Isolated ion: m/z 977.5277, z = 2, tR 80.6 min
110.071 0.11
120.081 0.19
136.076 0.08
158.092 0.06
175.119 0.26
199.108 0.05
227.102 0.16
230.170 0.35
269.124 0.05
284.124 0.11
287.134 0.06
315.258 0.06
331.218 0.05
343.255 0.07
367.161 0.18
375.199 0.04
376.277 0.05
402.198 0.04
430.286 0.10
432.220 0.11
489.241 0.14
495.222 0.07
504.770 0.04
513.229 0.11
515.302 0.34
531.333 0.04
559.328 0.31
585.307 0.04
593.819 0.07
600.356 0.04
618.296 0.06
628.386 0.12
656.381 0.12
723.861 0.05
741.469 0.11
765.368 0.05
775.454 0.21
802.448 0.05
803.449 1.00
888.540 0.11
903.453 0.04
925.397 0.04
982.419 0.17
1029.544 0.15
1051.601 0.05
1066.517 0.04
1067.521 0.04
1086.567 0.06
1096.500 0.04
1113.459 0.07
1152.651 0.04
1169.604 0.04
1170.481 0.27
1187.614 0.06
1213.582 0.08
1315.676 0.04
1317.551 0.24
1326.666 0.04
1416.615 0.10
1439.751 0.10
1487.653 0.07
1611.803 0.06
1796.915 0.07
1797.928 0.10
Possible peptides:
  (tmt)-LGDLLFYTIAEGQER | secure
Modified residues: a TMT 6/10/11-plex tag on the N-terminus | Calculated mass: 1953.0410 Da | Bond coverage: 10 of 14 | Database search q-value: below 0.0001 | Source protein: Glutaminase liver isoform, mitochondrial (Gls2, Q571F8) | Position in protein: 72-86
What each peak is: 175.119 y1 +R | 432.220 y3 +QE | 489.241 y4 +G | 903.453 y8 | 1066.517 y9 +Y | 1213.582 y10 +F | 1326.666 y11 +L | 1439.751 y12 +L | 1611.803 y14 +GD | 343.255 b1 +(tmt)-L | 515.302 b3 +GD | 628.386 b4 +L | 741.469 b5 +L | 888.540 b6 +F | 1051.601 b7 +Y | 1152.651 b8 +T | 158.092 y1-NH3 | 287.134 y2-NH3 | 315.258 a1 | 120.081 imm(F) | 136.076 imm(Y) | 230.170 tag ion | 1067.521 y9 M+1

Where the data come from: Species of origin: Mus musculus. Conditions of this sample: strain: C57BL/6N; sex: male and female mixed in TMT set. Proteolysis: trypsin. Data were collected with HCD fragmentation on Orbitrap Exploris 240.